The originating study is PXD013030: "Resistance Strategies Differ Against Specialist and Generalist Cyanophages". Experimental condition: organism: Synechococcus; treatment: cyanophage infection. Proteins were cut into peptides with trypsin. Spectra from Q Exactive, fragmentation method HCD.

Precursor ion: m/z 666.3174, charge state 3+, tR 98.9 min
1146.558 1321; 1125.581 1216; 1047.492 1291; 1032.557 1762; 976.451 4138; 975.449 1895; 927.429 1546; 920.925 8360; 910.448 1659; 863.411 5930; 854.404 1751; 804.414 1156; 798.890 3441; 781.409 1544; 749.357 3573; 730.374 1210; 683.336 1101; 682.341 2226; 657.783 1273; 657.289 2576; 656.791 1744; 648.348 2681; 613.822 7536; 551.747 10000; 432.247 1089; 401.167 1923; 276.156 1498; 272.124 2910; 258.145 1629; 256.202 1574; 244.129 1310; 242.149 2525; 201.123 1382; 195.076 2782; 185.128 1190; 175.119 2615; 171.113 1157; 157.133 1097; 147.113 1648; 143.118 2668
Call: [+57.0215]-VDEVNEESKEVSYGVEK
Reliability: fair, 80%
Peak assignments:
1146.558 1321 ?; 1125.581 1216 y10; 1047.492 1291 ?; 1032.557 1762 ?; 976.451 4138 ?; 975.449 1895 ?; 927.429 1546 ?; 920.925 8360 y16^2; 910.448 1659 y8; 863.411 5930 y15^2; 854.404 1751 y15-H2O^2; 804.414 1156 ?; 798.890 3441 y14^2; 781.409 1544 y7; 749.357 3573 y13^2; 730.374 1210 ?; 683.336 1101 y12-H2O^2; 682.341 2226 y6; 657.783 1273 ?; 657.289 2576 ?; 656.791 1744 ?; 648.348 2681 ?; 613.822 7536 ?; 551.747 10000 ?; 432.247 1089 y4; 401.167 1923 b3; 276.156 1498 y2; 272.124 2910 b2; 258.145 1629 y2-H2O; 256.202 1574 ?; 244.129 1310 a2; 242.149 2525 ?; 201.123 1382 ?; 195.076 2782 ?; 185.128 1190 ?; 175.119 2615 ?; 171.113 1157 ?; 157.133 1097 ?; 147.113 1648 y1; 143.118 2668 ?